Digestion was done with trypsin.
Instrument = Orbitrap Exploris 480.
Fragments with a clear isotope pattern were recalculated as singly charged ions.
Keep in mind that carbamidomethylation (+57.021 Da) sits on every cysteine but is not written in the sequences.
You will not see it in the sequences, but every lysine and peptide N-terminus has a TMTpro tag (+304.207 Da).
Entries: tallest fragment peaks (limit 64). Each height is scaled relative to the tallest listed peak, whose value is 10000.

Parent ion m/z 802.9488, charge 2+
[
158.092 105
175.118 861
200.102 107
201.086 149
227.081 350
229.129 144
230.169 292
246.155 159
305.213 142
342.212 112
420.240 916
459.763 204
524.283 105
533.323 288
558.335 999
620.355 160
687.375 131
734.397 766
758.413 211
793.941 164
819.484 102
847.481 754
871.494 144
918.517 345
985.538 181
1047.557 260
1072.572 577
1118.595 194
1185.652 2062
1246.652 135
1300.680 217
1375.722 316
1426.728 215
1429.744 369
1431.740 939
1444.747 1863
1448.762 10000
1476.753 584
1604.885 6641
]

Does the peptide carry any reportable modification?
No, nothing to report.

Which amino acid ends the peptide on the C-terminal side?
Arginine (R).

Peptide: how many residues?
It contains 12 residues.

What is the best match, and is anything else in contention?
DISNLAEAQLAR (confident, 99%)

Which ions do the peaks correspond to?
m/z 1604.885: precursor
m/z 1185.652: y11
m/z 558.335: y5
m/z 420.240: b1
m/z 175.118: y1
m/z 734.397: b4
m/z 847.481: b5
m/z 1072.572: y10
m/z 918.517: b6
m/z 533.323: b2
m/z 1047.557: b7
m/z 758.413: y7
m/z 1118.595: b8
m/z 985.538: y9
m/z 793.941: precursor-H2O 2+
m/z 620.355: b3
m/z 246.155: y2
m/z 871.494: y8
m/z 229.129: y2-NH3
m/z 305.213: whole tag
m/z 1246.652: b9
m/z 687.375: y6
m/z 342.212: y3-NH3
m/z 158.092: y1-NH3
m/z 819.484: a5

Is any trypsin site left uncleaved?
Count: 0.

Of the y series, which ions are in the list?
y1, y2, y5, y6, y7, y8, y9, y10 and y11.